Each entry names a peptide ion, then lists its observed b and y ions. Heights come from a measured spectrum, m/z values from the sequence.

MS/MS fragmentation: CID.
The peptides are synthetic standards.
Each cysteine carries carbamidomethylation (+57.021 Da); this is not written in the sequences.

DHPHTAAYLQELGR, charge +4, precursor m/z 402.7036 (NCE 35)
116.574, 1 [y2(2+)]
127.050, 1 [b2(2+)]
173.116, 26 [y3(2+)]
175.119, 14 [y1]
220.435, 1 [b6(3+)]
232.140, 294 [y2]
237.637, 25 [y4(2+)]
244.106, 3 [b4(2+)]
244.114, 3 [b7(3+)]
253.093, 8 [b2]
298.468, 2 [b8(3+)]
301.666, 52 [y5(2+)]
330.148, 11 [b6(2+)]
336.163, 65 [b9(3+)]
345.224, 362 [y3]
350.146, 4 [b3]
358.208, 9 [y6(2+)]
365.667, 34 [b7(2+)]
378.849, 1000 [b10(3+)]
420.223, 1 [y11(3+)]
421.863, 582 [b11(3+)]
447.199, 756 [b8(2+)]
452.574, 7 [y12(3+)]
459.558, 289 [b12(3+)]
474.267, 638 [y4]
475.259, 172 [y8(2+)]
478.565, 7 [b13(3+)]
487.205, 6 [b4]
503.741, 775 [b9(2+)]
510.777, 7 [y9(2+)]
561.301, 8 [y10(2+)]
567.770, 263 [b10(2+)]
588.253, 2 [b5]
602.326, 30 [y5]
632.291, 430 [b11(2+)]
659.290, 4 [b6]
678.357, 1 [y12(2+)]
688.833, 1 [b12(2+)]
715.410, 1 [y6]
730.327, 11 [b7]
746.886, 1 [y13(2+)]
893.390, 20 [b8]
949.510, 1 [y8]
1006.474, 1 [b9]

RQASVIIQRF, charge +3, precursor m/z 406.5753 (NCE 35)
143.087, 9 [b2(2+)]
166.086, 379 [y1]
222.122, 29 [b4(2+)]
225.627, 23 [y3(2+)]
271.656, 87 [b5(2+)]
282.169, 549 [y4(2+)]
285.167, 16 [b2]
322.187, 139 [y2]
328.198, 716 [b6(2+)]
338.711, 841 [y5(2+)]
356.204, 61 [b3]
384.740, 708 [b7(2+)]
388.245, 357 [y6(2+)]
431.761, 3 [y7(2+)]
443.236, 88 [b4]
448.769, 178 [b8(2+)]
450.246, 766 [y3]
467.279, 1 [y8(2+)]
526.820, 353 [b9(2+)]
531.309, 19 [y9(2+)]
542.305, 974 [b5]
563.330, 1000 [y4]
655.389, 420 [b6]
676.414, 169 [y5]
768.473, 16 [b7]
775.482, 10 [y6]

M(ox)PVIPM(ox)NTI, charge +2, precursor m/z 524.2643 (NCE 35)
233.150, 130 [y2]
245.095, 76 [b2]
344.164, 81 [b3]
347.193, 46 [y3]
457.248, 1000 [b4]
494.228, 180 [y4]
554.301, 5 [b5]
591.281, 786 [y5]
701.336, 73 [b6]
704.365, 95 [y6]
803.433, 54 [y7]
815.379, 75 [b7]
900.486, 26 [y8]
916.427, 300 [b8]

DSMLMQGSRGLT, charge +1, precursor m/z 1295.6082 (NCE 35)
446.272, 2 [y4]
447.191, 6 [b4]
533.304, 5 [y5]
578.231, 7 [b5]
590.326, 11 [y6]
706.290, 6 [b6]
718.384, 7 [y7]
763.311, 6 [b7]
849.425, 14 [y8]
850.343, 6 [b8]
962.509, 15 [y9]
1006.444, 94 [b9]
1063.466, 27 [b10]
1093.549, 19 [y10]
1176.550, 82 [b11]
1180.581, 1000 [y11]

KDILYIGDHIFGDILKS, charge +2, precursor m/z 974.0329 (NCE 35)
347.229, 37 [y3]
357.213, 86 [b3]
459.750, 9 [b8(2+)]
460.313, 100 [y4]
470.297, 81 [b4]
515.290, 11 [y9(2+)]
528.280, 19 [b9(2+)]
575.340, 29 [y5]
584.822, 16 [b10(2+)]
601.314, 8 [y11(2+)]
632.361, 106 [y6]
633.361, 257 [b5]
657.856, 15 [y12(2+)]
658.356, 24 [b11(2+)]
686.867, 22 [b12(2+)]
739.388, 41 [y13(2+)]
744.380, 346 [b13(2+)]
746.445, 422 [b6]
779.430, 245 [y7]
795.930, 33 [y14(2+)]
800.922, 301 [b14(2+)]
803.466, 72 [b7]
852.472, 155 [y15(2+)]
857.464, 1000 [b15(2+)]
892.514, 137 [y8]
909.985, 289 [y16(2+)]
918.493, 447 [b8]
921.512, 831 [b16(2+)]

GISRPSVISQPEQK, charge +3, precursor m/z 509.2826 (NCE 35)
147.113, 10 [y1]
171.113, 42 [b2]
202.611, 3 [y3(2+)]
207.627, 10 [b4(2+)]
251.137, 80 [y4(2+)]
256.153, 5 [b5(2+)]
258.145, 19 [b3]
275.171, 38 [y2]
299.669, 5 [b6(2+)]
315.166, 27 [y5(2+)]
349.203, 135 [b7(2+)]
358.682, 288 [y6(2+)]
404.214, 11 [y3]
405.745, 773 [b8(2+)]
414.246, 49 [b4]
415.224, 326 [y7(2+)]
449.261, 286 [b9(2+)]
464.759, 16 [y8(2+)]
501.267, 1000 [y4]
513.291, 9 [b10(2+)]
556.801, 24 [y10(2+)]
598.331, 21 [b6]
626.338, 32 [b12(2+)]
629.325, 209 [y5]
634.852, 26 [y11(2+)]
678.367, 804 [y12(2+)]
690.367, 262 [b13(2+)]
697.399, 464 [b7]
716.357, 708 [y6]
810.483, 244 [b8]
829.441, 60 [y7]
897.515, 25 [b9]
928.510, 6 [y8]
1015.542, 1 [y9]
1025.574, 42 [b10]
1112.595, 1 [y10]